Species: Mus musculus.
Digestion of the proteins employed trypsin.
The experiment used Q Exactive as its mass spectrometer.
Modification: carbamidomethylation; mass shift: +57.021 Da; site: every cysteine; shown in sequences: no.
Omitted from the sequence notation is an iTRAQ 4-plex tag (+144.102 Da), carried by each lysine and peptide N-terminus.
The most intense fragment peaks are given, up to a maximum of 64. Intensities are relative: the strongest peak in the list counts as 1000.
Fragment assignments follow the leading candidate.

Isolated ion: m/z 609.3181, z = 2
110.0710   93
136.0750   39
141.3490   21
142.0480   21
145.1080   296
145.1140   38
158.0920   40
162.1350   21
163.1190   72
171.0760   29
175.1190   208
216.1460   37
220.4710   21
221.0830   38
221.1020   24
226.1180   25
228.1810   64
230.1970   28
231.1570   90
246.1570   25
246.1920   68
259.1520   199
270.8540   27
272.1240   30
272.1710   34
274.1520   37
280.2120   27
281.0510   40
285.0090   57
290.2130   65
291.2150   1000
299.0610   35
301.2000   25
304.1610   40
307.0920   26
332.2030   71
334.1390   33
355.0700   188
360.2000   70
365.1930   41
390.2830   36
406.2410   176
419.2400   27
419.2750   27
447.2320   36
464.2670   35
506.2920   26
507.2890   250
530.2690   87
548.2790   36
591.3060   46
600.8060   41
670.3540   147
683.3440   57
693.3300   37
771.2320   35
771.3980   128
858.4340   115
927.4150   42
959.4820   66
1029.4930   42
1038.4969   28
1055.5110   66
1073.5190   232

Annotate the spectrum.
m/z 291.2150: y1
m/z 406.2410: y2
m/z 507.2890: y3
m/z 670.3540: y4
m/z 771.3980: y5
m/z 858.4340: y6
m/z 959.4820: y7
m/z 259.1520: b1
m/z 360.2000: b2
m/z 447.2320: b3
m/z 548.2790: b4
m/z 927.4150: b7
m/z 530.2690: b4-H2O
m/z 693.3300: b5-H2O
m/z 231.1570: a1
m/z 332.2030: a2
m/z 419.2400: a3
m/z 600.8060: prec-NH3++
m/z 136.0750: imm. Y
m/z 145.1080: whole tag

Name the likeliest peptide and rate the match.
NTSTYTDK
Confidence: 0.99

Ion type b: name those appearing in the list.
b1, b2, b3, b4 and b7.

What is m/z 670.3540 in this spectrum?
That peak, m/z 670.3540, is y4: the last 4 residues (YTDK), charge 1+.

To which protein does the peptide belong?
Fibrous sheath-interacting protein 2 (Fsip2, A2ARZ3), residues 1371 to 1378.